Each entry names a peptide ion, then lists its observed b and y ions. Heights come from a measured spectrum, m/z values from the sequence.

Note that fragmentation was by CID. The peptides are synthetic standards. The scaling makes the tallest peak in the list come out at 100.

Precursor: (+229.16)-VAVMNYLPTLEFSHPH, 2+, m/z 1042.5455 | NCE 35
x:329.239, abundance:4, assignment:b1+
x:400.276, abundance:7, assignment:b2+
x:477.220, abundance:3, assignment:y4+
x:484.235, abundance:1, assignment:y8++
x:499.344, abundance:10, assignment:b3+
x:624.289, abundance:4, assignment:y5+
x:630.385, abundance:7, assignment:b4+
x:670.835, abundance:4, assignment:y11++
x:727.857, abundance:3, assignment:y12++
x:744.428, abundance:13, assignment:b5+
x:753.331, abundance:3, assignment:y6+
x:842.911, abundance:3, assignment:y14++
x:866.416, abundance:6, assignment:y7+
x:878.430, abundance:7, assignment:y15++
x:907.491, abundance:63, assignment:b6+
x:916.484, abundance:19, assignment:b14++
x:965.011, abundance:43, assignment:b15++
x:967.463, abundance:10, assignment:y8+
x:1020.575, abundance:100, assignment:b7+
x:1064.516, abundance:20, assignment:y9+
x:1117.628, abundance:3, assignment:b8+
x:1177.600, abundance:7, assignment:y10+
x:1218.675, abundance:3, assignment:b9+
x:1331.760, abundance:4, assignment:b10+
x:1340.663, abundance:3, assignment:y11+
x:1454.706, abundance:4, assignment:y12+
x:1460.802, abundance:14, assignment:b11+
x:1585.747, abundance:9, assignment:y13+
x:1607.870, abundance:6, assignment:b12+
x:1684.815, abundance:4, assignment:y14+
x:1694.902, abundance:9, assignment:b13+
x:1755.852, abundance:4, assignment:y15+
x:1831.961, abundance:13, assignment:b14+
x:1929.014, abundance:13, assignment:b15+

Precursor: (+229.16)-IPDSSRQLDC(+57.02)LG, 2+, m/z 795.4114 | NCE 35
x:343.254, abundance:36, assignment:b1+
x:443.253, abundance:2, assignment:b6++
x:507.283, abundance:2, assignment:b7++
x:555.334, abundance:40, assignment:b3+
x:563.825, abundance:3, assignment:b8++
x:621.338, abundance:100, assignment:b9++
x:624.288, abundance:2, assignment:y11++
x:642.366, abundance:2, assignment:b4+
x:701.353, abundance:14, assignment:b10++
x:729.398, abundance:2, assignment:b5+
x:757.895, abundance:16, assignment:b11++
x:885.499, abundance:2, assignment:b6+
x:948.457, abundance:1, assignment:y8+
x:1035.489, abundance:51, assignment:y9+
x:1150.516, abundance:2, assignment:y10+
x:1241.669, abundance:1, assignment:b9+
x:1247.568, abundance:88, assignment:y11+

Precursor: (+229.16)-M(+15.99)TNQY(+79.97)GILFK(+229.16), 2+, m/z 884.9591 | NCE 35
x:376.276, abundance:85, assignment:y1+
x:377.206, abundance:45, assignment:b1+
x:478.253, abundance:16, assignment:b2+
x:523.344, abundance:100, assignment:y2+
x:525.285, abundance:4, assignment:y6++
x:589.315, abundance:1, assignment:y7++
x:592.296, abundance:28, assignment:b3+
x:636.428, abundance:82, assignment:y3+
x:646.336, abundance:3, assignment:y8++
x:720.355, abundance:10, assignment:b4+
x:749.512, abundance:13, assignment:y4+
x:806.534, abundance:79, assignment:y5+
x:963.384, abundance:10, assignment:b5+
x:1020.406, abundance:6, assignment:b6+
x:1049.563, abundance:20, assignment:y6+
x:1133.490, abundance:42, assignment:b7+
x:1177.622, abundance:4, assignment:y7+
x:1246.574, abundance:49, assignment:b8+
x:1291.665, abundance:32, assignment:y8+
x:1392.713, abundance:41, assignment:y9+
x:1393.642, abundance:72, assignment:b9+

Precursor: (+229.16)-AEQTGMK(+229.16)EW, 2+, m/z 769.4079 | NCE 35
x:301.207, abundance:14, assignment:b1+
x:430.250, abundance:34, assignment:b2+
x:558.308, abundance:25, assignment:b3+
x:602.842, abundance:67, assignment:b7++
x:659.356, abundance:20, assignment:b4+
x:667.363, abundance:100, assignment:b8++
x:691.398, abundance:24, assignment:y3+
x:716.378, abundance:14, assignment:b5+
x:822.438, abundance:9, assignment:y4+
x:847.418, abundance:13, assignment:b6+
x:879.460, abundance:28, assignment:y5+
x:980.507, abundance:31, assignment:y6+
x:1108.566, abundance:25, assignment:y7+
x:1204.676, abundance:2, assignment:b7+
x:1237.608, abundance:19, assignment:y8+

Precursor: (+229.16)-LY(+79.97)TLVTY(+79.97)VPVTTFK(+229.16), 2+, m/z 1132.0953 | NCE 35
x:343.254, abundance:3, assignment:b1+
x:376.276, abundance:14, assignment:y1+
x:510.818, abundance:1, assignment:y7++
x:523.344, abundance:9, assignment:y2+
x:586.284, abundance:9, assignment:b2+
x:624.392, abundance:11, assignment:y3+
x:632.333, abundance:1, assignment:y8++
x:682.857, abundance:2, assignment:y9++
x:687.332, abundance:10, assignment:b3+
x:725.440, abundance:31, assignment:y4+
x:732.391, abundance:4, assignment:y10++
x:788.933, abundance:3, assignment:y11++
x:800.416, abundance:33, assignment:b4+
x:824.508, abundance:7, assignment:y5+
x:839.457, abundance:2, assignment:y12++
x:899.484, abundance:38, assignment:b5+
x:921.561, abundance:100, assignment:y6+
x:960.972, abundance:2, assignment:y13++
x:1000.532, abundance:23, assignment:b6+
x:1020.629, abundance:24, assignment:y7+
x:1243.561, abundance:11, assignment:b7+
x:1263.659, abundance:17, assignment:y8+
x:1342.630, abundance:53, assignment:b8+
x:1364.706, abundance:28, assignment:y9+
x:1463.775, abundance:13, assignment:y10+
x:1538.751, abundance:13, assignment:b10+
x:1576.859, abundance:6, assignment:y11+
x:1639.799, abundance:1, assignment:b11+
x:1677.907, abundance:6, assignment:y12+
x:1887.915, abundance:2, assignment:b13+

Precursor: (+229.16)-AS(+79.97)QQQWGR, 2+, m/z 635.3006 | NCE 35
x:232.140, abundance:12, assignment:y2+
x:273.643, abundance:13, assignment:y4++
x:301.207, abundance:22, assignment:b1+
x:401.701, abundance:12, assignment:y6++
x:418.220, abundance:49, assignment:y3+
x:468.206, abundance:23, assignment:b2+
x:485.201, abundance:5, assignment:y7++
x:546.278, abundance:45, assignment:y4+
x:674.337, abundance:26, assignment:y5+
x:724.323, abundance:30, assignment:b4+
x:802.395, abundance:100, assignment:y6+
x:852.381, abundance:34, assignment:b5+
x:969.394, abundance:7, assignment:y7+
x:1038.461, abundance:20, assignment:b6+
x:1095.482, abundance:17, assignment:b7+

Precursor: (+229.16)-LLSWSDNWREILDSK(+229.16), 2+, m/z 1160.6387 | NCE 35
x:343.254, abundance:8, assignment:b1+
x:376.276, abundance:6, assignment:y1+
x:456.338, abundance:16, assignment:b2+
x:463.308, abundance:100, assignment:y2+
x:543.370, abundance:12, assignment:b3+
x:545.327, abundance:2, assignment:y7++
x:578.335, abundance:10, assignment:y3+
x:691.419, abundance:9, assignment:y4+
x:694.370, abundance:3, assignment:b9++
x:695.388, abundance:24, assignment:y9++
x:729.450, abundance:7, assignment:b4+
x:752.901, abundance:2, assignment:y10++
x:758.891, abundance:6, assignment:b10++
x:796.418, abundance:2, assignment:y11++
x:804.503, abundance:10, assignment:y5+
x:815.433, abundance:6, assignment:b11++
x:816.482, abundance:7, assignment:b5+
x:871.975, abundance:6, assignment:b12++
x:889.457, abundance:4, assignment:y12++
x:929.488, abundance:100, assignment:b13++
x:931.509, abundance:86, assignment:b6+
x:932.973, abundance:46, assignment:y13++
x:933.545, abundance:23, assignment:y6+
x:973.004, abundance:7, assignment:b14++
x:989.515, abundance:9, assignment:y14++
x:1045.552, abundance:12, assignment:b7+
x:1089.646, abundance:7, assignment:y7+
x:1231.631, abundance:6, assignment:b8+
x:1275.726, abundance:6, assignment:y8+
x:1387.732, abundance:6, assignment:b9+
x:1389.769, abundance:65, assignment:y9+
x:1504.796, abundance:5, assignment:y10+
x:1516.775, abundance:12, assignment:b10+
x:1591.828, abundance:8, assignment:y11+
x:1629.859, abundance:5, assignment:b11+
x:1742.943, abundance:7, assignment:b12+
x:1777.907, abundance:4, assignment:y12+
x:1857.970, abundance:77, assignment:b13+
x:1864.939, abundance:7, assignment:y13+
x:1945.002, abundance:3, assignment:b14+
x:1978.023, abundance:5, assignment:y14+

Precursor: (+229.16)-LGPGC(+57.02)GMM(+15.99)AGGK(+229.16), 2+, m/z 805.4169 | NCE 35
x:343.254, abundance:64, assignment:b1+
x:376.276, abundance:31, assignment:y1+
x:400.276, abundance:46, assignment:b2+
x:420.219, abundance:1, assignment:y6++
x:433.297, abundance:21, assignment:y2+
x:448.730, abundance:1, assignment:y7++
x:490.319, abundance:37, assignment:y3+
x:497.328, abundance:4, assignment:b3+
x:528.746, abundance:3, assignment:y8++
x:554.350, abundance:11, assignment:b4+
x:557.256, abundance:3, assignment:y9++
x:561.356, abundance:39, assignment:y4+
x:605.783, abundance:25, assignment:y10++
x:634.293, abundance:63, assignment:y11++
x:708.391, abundance:21, assignment:y5+
x:714.381, abundance:46, assignment:b5+
x:771.402, abundance:24, assignment:b6+
x:839.432, abundance:10, assignment:y6+
x:896.453, abundance:24, assignment:y7+
x:902.443, abundance:28, assignment:b7+
x:1049.478, abundance:12, assignment:b8+
x:1056.484, abundance:25, assignment:y8+
x:1113.505, abundance:17, assignment:y9+
x:1120.515, abundance:25, assignment:b9+
x:1177.536, abundance:11, assignment:b10+
x:1210.558, abundance:51, assignment:y10+
x:1234.558, abundance:16, assignment:b11+
x:1267.579, abundance:100, assignment:y11+

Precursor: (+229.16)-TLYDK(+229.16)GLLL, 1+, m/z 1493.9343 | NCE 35
x:607.365, abundance:3, assignment:b3+
x:722.392, abundance:29, assignment:b4+
x:772.549, abundance:43, assignment:y5+
x:887.576, abundance:7, assignment:y6+
x:1050.640, abundance:9, assignment:y7+
x:1079.650, abundance:28, assignment:b5+
x:1136.672, abundance:28, assignment:b6+
x:1163.724, abundance:10, assignment:y8+
x:1249.756, abundance:83, assignment:b7+
x:1362.840, abundance:100, assignment:b8+

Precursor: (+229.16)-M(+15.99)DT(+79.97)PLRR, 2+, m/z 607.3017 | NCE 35
x:175.119, abundance:3, assignment:y1+
x:331.220, abundance:1, assignment:y2+
x:377.206, abundance:3, assignment:b1+
x:444.304, abundance:1, assignment:y3+
x:492.233, abundance:100, assignment:b2+
x:520.246, abundance:6, assignment:b6++
x:541.357, abundance:36, assignment:y4+
x:673.247, abundance:4, assignment:b3+
x:722.371, abundance:91, assignment:y5+
x:837.398, abundance:4, assignment:y6+
x:883.383, abundance:2, assignment:b5+
x:1039.484, abundance:10, assignment:b6+

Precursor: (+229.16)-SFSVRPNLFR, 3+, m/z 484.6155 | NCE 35
x:175.119, abundance:18, assignment:y1+
x:317.202, abundance:4, assignment:b1+
x:322.187, abundance:5, assignment:y2+
x:323.687, abundance:10, assignment:y5++
x:401.738, abundance:2, assignment:y6++
x:403.740, abundance:33, assignment:b5++
x:435.271, abundance:8, assignment:y3+
x:451.272, abundance:6, assignment:y7++
x:452.266, abundance:1, assignment:b6++
x:464.271, abundance:13, assignment:b2+
x:494.788, abundance:4, assignment:y8++
x:509.288, abundance:18, assignment:b7++
x:549.314, abundance:8, assignment:y4+
x:551.303, abundance:70, assignment:b3+
x:565.830, abundance:50, assignment:b8++
x:568.322, abundance:12, assignment:y9++
x:639.364, abundance:100, assignment:b9++
x:646.367, abundance:83, assignment:y5+
x:650.371, abundance:19, assignment:b4+

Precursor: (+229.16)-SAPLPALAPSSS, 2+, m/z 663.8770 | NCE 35
x:377.167, abundance:52, assignment:y4+
x:388.239, abundance:1, assignment:b2+
x:448.204, abundance:22, assignment:y5+
x:561.288, abundance:4, assignment:y6+
x:598.376, abundance:16, assignment:b4+
x:632.325, abundance:20, assignment:y7+
x:695.429, abundance:1, assignment:b5+
x:729.378, abundance:17, assignment:y8+
x:766.466, abundance:8, assignment:b6+
x:879.550, abundance:23, assignment:b7+
x:939.515, abundance:2, assignment:y10+
x:950.587, abundance:100, assignment:b8+

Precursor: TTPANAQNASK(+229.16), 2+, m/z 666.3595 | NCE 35
x:376.276, abundance:3, assignment:y1+
x:463.308, abundance:7, assignment:y2+
x:534.345, abundance:3, assignment:y3+
x:556.273, abundance:6, assignment:b6+
x:565.312, abundance:100, assignment:y9++
x:615.836, abundance:1, assignment:y10++
x:648.388, abundance:11, assignment:y4+
x:776.446, abundance:5, assignment:y5+
x:847.484, abundance:3, assignment:y6+
x:869.411, abundance:2, assignment:b9+
x:956.443, abundance:1, assignment:b10+
x:961.526, abundance:3, assignment:y7+
x:1129.616, abundance:2, assignment:y9+